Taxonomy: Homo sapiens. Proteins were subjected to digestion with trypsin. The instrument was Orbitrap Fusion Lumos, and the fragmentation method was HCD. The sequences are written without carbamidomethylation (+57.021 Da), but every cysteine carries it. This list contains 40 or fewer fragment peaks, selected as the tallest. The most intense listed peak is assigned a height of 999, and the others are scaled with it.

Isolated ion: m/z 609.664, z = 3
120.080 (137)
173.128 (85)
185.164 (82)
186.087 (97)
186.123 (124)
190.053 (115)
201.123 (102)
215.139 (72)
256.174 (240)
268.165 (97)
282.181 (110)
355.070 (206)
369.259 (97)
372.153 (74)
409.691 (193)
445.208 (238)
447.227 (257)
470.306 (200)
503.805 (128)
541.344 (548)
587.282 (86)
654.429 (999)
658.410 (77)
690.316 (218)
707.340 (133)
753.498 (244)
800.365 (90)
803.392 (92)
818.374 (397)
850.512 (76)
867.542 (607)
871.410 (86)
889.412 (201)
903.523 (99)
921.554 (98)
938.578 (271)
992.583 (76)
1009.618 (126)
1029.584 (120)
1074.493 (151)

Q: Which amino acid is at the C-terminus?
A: It is lysine (K).

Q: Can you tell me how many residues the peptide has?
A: 18 residues in total.

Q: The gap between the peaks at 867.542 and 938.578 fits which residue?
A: The step is 71.036; alanine (A) has residue mass 71.037 and matches it.

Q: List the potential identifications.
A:
1. ISVM(ox)GGEQAANVLATITK(+8) | almost certain

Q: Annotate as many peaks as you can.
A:
256.174,y2+
369.259,y3+
470.306,y4+
541.344,y5+
654.429,y6+
753.498,y7+
867.542,y8+
938.578,y9+
1009.618,y10+
201.123,b2+
447.227,b4+
690.316,b7+
818.374,b8+
889.412,b9+
1074.493,b11+
850.512,y8-NH3+
921.554,y9-NH3+
992.583,y10-NH3+
282.181,b3-H2O+
800.365,b8-H2O+
173.128,a2+
186.087,AN internal
215.139,TI internal
372.153,GGEQ internal

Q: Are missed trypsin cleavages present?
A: Missed cleavages: none.

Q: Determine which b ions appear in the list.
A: b2, b4, b7, b8, b9 and b11.

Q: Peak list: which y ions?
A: y2, y3, y4, y5, y6, y7, y8, y9 and y10.